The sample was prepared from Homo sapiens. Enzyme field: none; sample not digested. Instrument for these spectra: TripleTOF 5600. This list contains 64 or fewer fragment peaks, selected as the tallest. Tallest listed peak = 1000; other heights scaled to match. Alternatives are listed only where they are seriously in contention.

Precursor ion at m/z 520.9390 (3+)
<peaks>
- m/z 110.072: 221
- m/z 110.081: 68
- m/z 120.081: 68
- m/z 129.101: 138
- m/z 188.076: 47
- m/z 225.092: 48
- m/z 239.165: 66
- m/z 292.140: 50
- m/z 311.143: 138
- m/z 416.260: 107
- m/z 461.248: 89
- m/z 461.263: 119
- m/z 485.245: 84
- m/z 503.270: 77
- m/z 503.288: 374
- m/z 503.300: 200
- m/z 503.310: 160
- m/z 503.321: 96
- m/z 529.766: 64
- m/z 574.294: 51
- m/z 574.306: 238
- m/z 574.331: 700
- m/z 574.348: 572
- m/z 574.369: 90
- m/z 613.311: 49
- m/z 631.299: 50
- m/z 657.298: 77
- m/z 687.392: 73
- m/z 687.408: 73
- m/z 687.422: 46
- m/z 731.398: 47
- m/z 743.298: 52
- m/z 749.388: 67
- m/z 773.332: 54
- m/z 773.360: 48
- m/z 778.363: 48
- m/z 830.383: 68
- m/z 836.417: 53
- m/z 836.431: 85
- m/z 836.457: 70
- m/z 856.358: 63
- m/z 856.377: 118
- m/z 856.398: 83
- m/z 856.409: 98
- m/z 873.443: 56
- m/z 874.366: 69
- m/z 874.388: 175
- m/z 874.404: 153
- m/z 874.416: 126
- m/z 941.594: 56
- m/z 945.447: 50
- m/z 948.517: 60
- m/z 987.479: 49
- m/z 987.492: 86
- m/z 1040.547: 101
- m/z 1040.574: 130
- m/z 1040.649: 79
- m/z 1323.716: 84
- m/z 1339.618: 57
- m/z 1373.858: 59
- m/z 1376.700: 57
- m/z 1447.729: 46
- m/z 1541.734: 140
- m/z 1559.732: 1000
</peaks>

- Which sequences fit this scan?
  LSFHQGCTIASQRL
Match probability: 99%

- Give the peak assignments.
  110.072  imm. H
120.081  imm. F
416.260  y(3)+
485.245  b(4)+
503.288  y(4)+
529.766  b(10)++
574.331  y(5)+
613.311  b(5)+
687.408  y(6)+
773.332  b(7)+
856.377  b(8)-H2O+
873.443  y(8)-H2O+
874.388  b(8)+
874.416  y(8)-NH3+
948.517  y(9)+
987.479  b(9)+
1447.729  y(13)+

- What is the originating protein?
  CD70 antigen (CD70, P32970), residues 145 to 158.

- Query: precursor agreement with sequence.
  The error is +4.7 ppm relative to the theoretical m/z of 520.9366.